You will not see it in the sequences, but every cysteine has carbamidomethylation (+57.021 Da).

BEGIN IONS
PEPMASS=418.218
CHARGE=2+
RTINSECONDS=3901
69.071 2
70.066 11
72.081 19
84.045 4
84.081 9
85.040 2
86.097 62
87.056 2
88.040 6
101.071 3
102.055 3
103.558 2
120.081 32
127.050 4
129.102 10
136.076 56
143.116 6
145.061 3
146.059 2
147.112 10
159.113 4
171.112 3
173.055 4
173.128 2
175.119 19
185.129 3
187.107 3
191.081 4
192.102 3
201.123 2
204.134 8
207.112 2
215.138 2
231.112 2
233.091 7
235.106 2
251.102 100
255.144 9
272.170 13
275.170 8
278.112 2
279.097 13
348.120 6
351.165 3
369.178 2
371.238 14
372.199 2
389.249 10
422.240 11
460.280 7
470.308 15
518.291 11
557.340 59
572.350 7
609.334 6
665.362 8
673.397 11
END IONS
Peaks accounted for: 251.102 a2; 557.340 y5; 136.076 imm(Y); 72.081 imm(V); 175.119 y1; 470.308 y4; 371.238 y3; 272.170 y2; 279.097 b2; 70.066 imm(P); 255.144 y2-NH3; 88.040 a1; 348.120 b3-H2O; 159.113 SV-CO internal; 187.107 SV internal
Candidate sequences: {"DYSVVPR": 0.99}
Chemical formula: C37H58N10O12; Matched intensity: 54%; Backbone bonds with an ion: 5 of 6; Source protein: Vacuolar proton pump subunit B (VAT1, B8C0L1); Location: 24-30; Order not shown by the fragments: D1-Y2

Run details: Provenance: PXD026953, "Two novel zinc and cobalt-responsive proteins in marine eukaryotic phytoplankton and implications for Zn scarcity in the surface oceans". Conditions of this sample: organism: Thalassiosira pseudonana; strain: CCMP1335; material: whole cells; treatment: zinc added (no cobalt); time: log phase; medium: EDTA-buffered trace metal seawater medium. Digestion protease: trypsin. Tandem mass spectra were obtained on Q Exactive.